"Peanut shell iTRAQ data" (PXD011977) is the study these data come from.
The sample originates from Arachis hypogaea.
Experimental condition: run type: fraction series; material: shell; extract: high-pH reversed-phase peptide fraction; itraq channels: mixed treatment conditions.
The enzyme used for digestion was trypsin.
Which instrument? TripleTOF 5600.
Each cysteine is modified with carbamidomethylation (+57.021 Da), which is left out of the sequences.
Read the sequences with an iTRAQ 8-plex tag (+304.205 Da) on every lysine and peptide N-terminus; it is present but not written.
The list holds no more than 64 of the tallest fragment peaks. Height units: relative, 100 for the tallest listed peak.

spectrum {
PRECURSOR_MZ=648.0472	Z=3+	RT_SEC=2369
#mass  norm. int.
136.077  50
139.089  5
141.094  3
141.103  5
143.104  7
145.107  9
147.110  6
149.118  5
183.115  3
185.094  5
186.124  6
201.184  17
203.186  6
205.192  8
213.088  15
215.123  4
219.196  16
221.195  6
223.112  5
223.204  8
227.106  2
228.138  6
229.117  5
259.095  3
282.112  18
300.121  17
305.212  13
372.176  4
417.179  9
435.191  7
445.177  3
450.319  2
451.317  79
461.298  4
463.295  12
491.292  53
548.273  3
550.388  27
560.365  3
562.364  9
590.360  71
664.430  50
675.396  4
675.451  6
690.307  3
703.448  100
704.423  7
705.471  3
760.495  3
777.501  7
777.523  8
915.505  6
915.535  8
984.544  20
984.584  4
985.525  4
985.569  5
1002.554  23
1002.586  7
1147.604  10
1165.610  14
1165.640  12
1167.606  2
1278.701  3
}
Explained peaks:
y1	451.317
y2	550.388
y3	664.430
b1	491.292
b2	590.360
b3	703.448
b6	1002.554
b7	1165.610
b8	1278.701
y4-NH3	760.495
b6-H2O	984.544
b7-H2O	1147.604
a1	463.295
a2	562.364
a3	675.451
PD internal	213.088
PDS internal	300.121
PDSYLN internal	690.307
imm. Y	136.077
whole tag	305.212
What it could be:
1) WVLPDSYLNVK	almost certain
Modifications: only the fixed ones
Theoretical neutral mass: 1941.1185 Da
Precursor mass error: +0.6 ppm
Bonds covered: 8 of 10
Observed mass: 1941.120 Da